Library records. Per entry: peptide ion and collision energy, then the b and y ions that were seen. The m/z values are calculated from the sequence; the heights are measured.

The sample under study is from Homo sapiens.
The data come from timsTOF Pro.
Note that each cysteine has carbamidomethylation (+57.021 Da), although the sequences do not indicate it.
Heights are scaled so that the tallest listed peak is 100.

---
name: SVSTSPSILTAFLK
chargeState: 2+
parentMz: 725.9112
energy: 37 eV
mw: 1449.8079
peaks:
  260.197: 100  # y2
  274.140: 50  # b3
  407.265: 73  # y3
  559.272: 92  # b6
  579.350: 54  # y5
  692.434: 68  # y6
  805.518: 34  # y7
  892.550: 43  # y8
  989.603: 17  # y9
  1076.635: 30  # y10
  1177.683: 47  # y11
  1264.715: 47  # y12

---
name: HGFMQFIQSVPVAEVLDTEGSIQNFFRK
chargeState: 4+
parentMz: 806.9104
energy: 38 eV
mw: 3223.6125
peaks:
  431.207: 61  # b7 2+
  473.197: 43  # b4
  538.753: 86  # b9 2+
  601.255: 48  # b5
  711.394: 22  # y5
  721.357: 60  # y12 2+
  748.324: 46  # b6
  777.899: 67  # y13 2+
  861.408: 44  # b7
  892.464: 54  # b16 2+
  927.473: 100  # y16 2+
  977.007: 55  # y17 2+
  989.466: 45  # b8
  1025.534: 89  # y18 2+
  1075.068: 44  # y19 2+
  1076.498: 28  # b9
  1096.590: 53  # y9
  1175.567: 29  # b10

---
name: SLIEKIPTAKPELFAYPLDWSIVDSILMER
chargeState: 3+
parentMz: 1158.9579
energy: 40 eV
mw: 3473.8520
peaks:
  548.286: 77  # y4
  661.370: 72  # y5
  684.429: 50  # b6
  748.402: 49  # y6
  781.482: 30  # b7
  837.432: 77  # y14 2+
  962.498: 25  # y8
  1064.090: 86  # b19 2+
  1307.757: 100  # b12
  1364.236: 10  # b24 2+
  1396.222: 96  # y24 2+
  1452.764: 9  # y25 2+

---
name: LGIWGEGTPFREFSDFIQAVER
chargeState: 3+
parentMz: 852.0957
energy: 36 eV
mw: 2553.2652
peaks:
  470.276: 69  # b4
  474.267: 30  # y4
  527.298: 71  # b5
  602.326: 43  # y5
  656.340: 44  # b6
  670.828: 46  # y11 2+
  713.362: 74  # b7
  715.410: 39  # y6
  745.875: 66  # b13 2+
  789.391: 93  # b14 2+
  814.409: 58  # b8
  846.904: 96  # b15 2+
  862.478: 47  # y7
  870.939: 56  # y14 2+
  920.439: 100  # b16 2+
  921.463: 69  # y15 2+
  949.973: 63  # y16 2+
  977.505: 56  # y8
  1014.495: 57  # y17 2+
  1043.005: 48  # y18 2+
  1136.045: 84  # y19 2+
  1192.587: 63  # y20 2+
  1211.605: 62  # y10
  1221.098: 44  # y21 2+

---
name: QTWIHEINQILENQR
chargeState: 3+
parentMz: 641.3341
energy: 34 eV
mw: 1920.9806
peaks:
  303.178: 79  # y2
  330.177: 88  # y5 2+
  546.263: 78  # y4
  659.347: 60  # y5
  772.431: 69  # y6
  795.378: 100  # b6
  874.442: 72  # b14 2+
  1014.533: 9  # y8
  1022.505: 41  # b8
  1256.659: 47  # y10

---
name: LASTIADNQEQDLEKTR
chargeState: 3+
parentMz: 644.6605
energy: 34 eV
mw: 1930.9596
peaks:
  445.241: 61  # y7 2+
  573.791: 7  # y9 2+
  646.388: 64  # y5
  723.845: 68  # y12 2+
  761.415: 7  # y6
  780.387: 100  # y13 2+
  830.910: 47  # y14 2+
  874.427: 9  # y15 2+
  889.474: 41  # y7
  909.945: 93  # y16 2+
  914.458: 57  # b9
  1018.516: 39  # y8
  1146.575: 76  # y9
  1375.645: 48  # y11

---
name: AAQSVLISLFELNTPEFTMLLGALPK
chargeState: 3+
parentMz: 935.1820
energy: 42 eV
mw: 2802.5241
peaks:
  271.140: 16  # b3
  358.172: 37  # b4
  428.287: 31  # y4
  457.241: 76  # b5
  485.308: 40  # y5
  570.325: 39  # b6
  598.392: 37  # y6
  658.868: 100  # y12 2+
  683.409: 40  # b7
  709.392: 33  # y13 2+
  711.476: 24  # y7
  766.413: 35  # y14 2+
  770.441: 4  # b8
  842.517: 19  # y8
  883.525: 36  # b9
  943.565: 17  # y9
  1061.069: 40  # y19 2+
  1090.633: 23  # y10
  1174.153: 44  # y21 2+
  1219.676: 12  # y11
  1272.720: 9  # b12
  1316.728: 10  # y12
  1487.810: 30  # b14

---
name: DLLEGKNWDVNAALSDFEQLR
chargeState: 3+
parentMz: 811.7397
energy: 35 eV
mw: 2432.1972
peaks:
  229.118: 68  # b2
  342.202: 61  # b3
  416.262: 33  # y3
  471.245: 39  # b4
  504.261: 16  # y8 2+
  528.266: 30  # b5
  536.259: 42  # b9 2+
  539.780: 43  # y9 2+
  545.304: 84  # y4
  585.793: 57  # b10 2+
  632.320: 51  # y11 2+
  642.815: 42  # b11 2+
  678.333: 59  # b12 2+
  692.373: 40  # y5
  713.852: 45  # b13 2+
  770.394: 29  # b14 2+
  770.404: 25  # b7
  807.400: 37  # y6
  894.432: 100  # y7
  944.957: 66  # b17 2+
  953.476: 47  # y16 2+
  956.484: 12  # b8
  1007.516: 52  # y8
  1046.508: 39  # y18 2+
  1071.510: 34  # b9
  1073.508: 5  # b19 2+
  1078.553: 48  # y9
  1103.050: 30  # y19 2+
  1149.590: 42  # y10
  1170.579: 14  # b10
  1263.633: 12  # y11
  1426.696: 26  # b13

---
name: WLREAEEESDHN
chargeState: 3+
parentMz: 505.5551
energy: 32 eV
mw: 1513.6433
peaks:
  270.120: 100  # y2
  472.179: 96  # y4
  585.314: 55  # b4
  601.221: 92  # y5
  608.247: 49  # y10 2+
  656.352: 25  # b5
  664.789: 86  # y11 2+
  730.264: 64  # y6
  785.394: 33  # b6

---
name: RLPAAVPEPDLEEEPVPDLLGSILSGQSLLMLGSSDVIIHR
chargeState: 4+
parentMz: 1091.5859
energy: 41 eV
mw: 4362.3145
peaks:
  509.319: 36  # b5
  523.785: 100  # b10 2+
  608.388: 43  # b6
  614.329: 74  # y11 2+
  705.441: 44  # b7
  773.891: 60  # b14 2+
  834.483: 66  # b8
  871.952: 57  # b16 2+
  983.527: 95  # y9
  1092.096: 74  # y21 2+
  1148.638: 76  # y22 2+
  1311.220: 28  # y25 2+
  1409.281: 42  # y27 2+
  1634.363: 7  # b31 2+

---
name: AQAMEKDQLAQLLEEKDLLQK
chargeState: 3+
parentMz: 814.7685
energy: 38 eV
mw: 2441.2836
peaks:
  531.223: 82  # b5
  607.795: 9  # b11 2+
  616.366: 80  # y5
  664.337: 100  # b12 2+
  714.409: 75  # y12 2+
  744.461: 35  # y6
  902.404: 44  # b8
  1015.488: 55  # b9
  1021.062: 63  # y17 2+
  1086.525: 64  # b10

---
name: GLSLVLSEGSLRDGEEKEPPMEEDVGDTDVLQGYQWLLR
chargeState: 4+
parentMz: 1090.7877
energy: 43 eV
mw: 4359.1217
peaks:
  401.287: 67  # y3
  532.288: 74  # y8 2+
  587.366: 29  # y4
  588.830: 100  # y9 2+
  638.364: 41  # y10 2+
  715.425: 41  # y5
  878.488: 52  # y6
  881.960: 22  # y15 2+
  935.510: 14  # y7
  950.487: 68  # b18 2+
  1063.568: 17  # y8
  1176.652: 9  # y9

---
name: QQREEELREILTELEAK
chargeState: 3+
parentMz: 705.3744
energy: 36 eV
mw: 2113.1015
peaks:
  347.193: 70  # y3
  460.277: 61  # y4
  535.273: 87  # b8 2+
  657.885: 76  # y11 2+
  671.311: 52  # b5
  763.402: 39  # b12 2+
  786.928: 7  # y13 2+
  800.353: 17  # b6
  827.923: 58  # b13 2+
  884.465: 72  # b14 2+
  929.499: 7  # y15 2+
  948.987: 100  # b15 2+
  984.505: 44  # b16 2+
  1045.578: 47  # y9